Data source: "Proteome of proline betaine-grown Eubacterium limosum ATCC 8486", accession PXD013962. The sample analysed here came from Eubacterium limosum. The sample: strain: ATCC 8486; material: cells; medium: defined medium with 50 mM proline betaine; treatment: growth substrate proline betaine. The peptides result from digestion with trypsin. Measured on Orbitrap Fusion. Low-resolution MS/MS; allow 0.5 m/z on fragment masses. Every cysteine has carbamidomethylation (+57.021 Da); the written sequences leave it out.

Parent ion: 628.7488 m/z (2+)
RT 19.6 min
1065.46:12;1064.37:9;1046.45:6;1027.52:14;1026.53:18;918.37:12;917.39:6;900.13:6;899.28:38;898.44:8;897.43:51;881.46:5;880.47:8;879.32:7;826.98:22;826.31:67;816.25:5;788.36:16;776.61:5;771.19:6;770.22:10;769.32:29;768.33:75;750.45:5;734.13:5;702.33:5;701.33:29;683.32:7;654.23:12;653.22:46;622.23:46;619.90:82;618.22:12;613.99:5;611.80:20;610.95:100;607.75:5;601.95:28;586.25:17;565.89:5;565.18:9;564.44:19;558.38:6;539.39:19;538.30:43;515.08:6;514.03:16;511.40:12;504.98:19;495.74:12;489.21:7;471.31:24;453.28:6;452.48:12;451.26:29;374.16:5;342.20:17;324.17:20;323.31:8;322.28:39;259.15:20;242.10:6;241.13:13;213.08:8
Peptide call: ETEEDDSEFR
How sure: secure, 99%
Modifications: none | Molecular formula: C50H73N13O25 | Calculated monoisotopic mass: 1255.4841 Da | Cleavages seen: 8 of 9 | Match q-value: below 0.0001 | Protein: PHP domain-containing protein (B2M23_13265, A0AAC9QVE8) | Protein positions: 242-251 | Neutral mass: 1255.483 Da | Order taken from the database: F9-R10
Peaks accounted for: [(322.28, "y2"), (451.26, "y3"), (538.30, "y4"), (653.22, "y5"), (768.33, "y6"), (897.43, "y7"), (1026.53, "y8"), (514.03, "y8++"), (564.44, "y9++"), (489.21, "b4"), (750.45, "y6-H2O"), (879.32, "y7-H2O"), (213.08, "b2-H2O"), (342.20, "b3-H2O"), (471.31, "b4-H2O"), (586.25, "b5-H2O"), (701.33, "b6-H2O"), (788.36, "b7-H2O"), (917.39, "b8-H2O"), (1064.37, "b9-H2O"), (619.90, "p-H2O++"), (539.39, "y4 iso1"), (654.23, "y5 iso1"), (702.33, "b6-H2O iso1"), (769.32, "y6 iso1"), (898.44, "y7 iso1"), (1027.52, "y8 iso1")]